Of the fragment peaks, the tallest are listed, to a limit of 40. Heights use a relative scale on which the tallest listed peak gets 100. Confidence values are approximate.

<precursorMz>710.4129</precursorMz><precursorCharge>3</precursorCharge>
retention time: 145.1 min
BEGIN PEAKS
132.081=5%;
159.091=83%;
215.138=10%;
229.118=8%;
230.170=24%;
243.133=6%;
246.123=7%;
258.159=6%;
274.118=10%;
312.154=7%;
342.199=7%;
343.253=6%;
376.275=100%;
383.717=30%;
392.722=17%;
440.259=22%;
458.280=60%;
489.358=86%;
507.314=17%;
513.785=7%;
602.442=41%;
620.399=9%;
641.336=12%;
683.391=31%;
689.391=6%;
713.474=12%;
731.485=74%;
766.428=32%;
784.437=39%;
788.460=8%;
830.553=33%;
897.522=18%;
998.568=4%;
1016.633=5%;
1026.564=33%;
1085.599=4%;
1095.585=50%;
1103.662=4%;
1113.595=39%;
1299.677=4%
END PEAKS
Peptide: (tmt)-IDPQTLESWVEILK(tmt) (confidence 99%)
Mods: a TMT 6/10/11-plex tag on the N-terminus and a TMT 6/10/11-plex tag on K14
Formula: C93[13C]8H163N19[15N]2O28
Precursor error: -0.8 ppm
Matched intensity: 85%
Source protein: UDP-N-acetylglucosamine--peptide N-acetylglucosaminyltransferase 110 kDa subunit (sxc, Q7KJA9)
Protein's organism: Drosophila melanogaster
Order not fixed by the main ion series: P3-Q4
Peaks accounted for: [(376.275, "y1 +K(tmt)"), (489.358, "y2 +L"), (602.442, "y3 +I"), (731.485, "y4 +E"), (830.553, "y5 +V"), (1016.633, "y6 +W"), (1103.662, "y7 +S"), (343.253, "b1 +(tmt)-I"), (458.280, "b2 +D"), (683.391, "b4 +PQ"), (784.437, "b5 +T"), (897.522, "b6 +L"), (1026.564, "b7 +E"), (1113.595, "b8 +S"), (1299.677, "b9 +W"), (713.474, "y4-H2O"), (766.428, "b5-H2O"), (1095.585, "b8-H2O"), (998.568, "a7"), (1085.599, "a8"), (215.138, "TL internal"), (229.118, "VE internal"), (243.133, "LE internal"), (246.123, "SW-CO internal"), (274.118, "SW internal"), (342.199, "VEI internal"), (159.091, "imm. W"), (230.170, "whole tag")]

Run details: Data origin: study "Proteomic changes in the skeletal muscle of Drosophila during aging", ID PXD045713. Sample origin: Drosophila melanogaster. Recorded for this sample: run type: fraction series; strain: w1118; material: thorax (skeletal muscle), male; mixed conditions: age 1 week and 8 weeks; fraction: 3. The protease here was trypsin. Data were collected with HCD fragmentation on Orbitrap Fusion.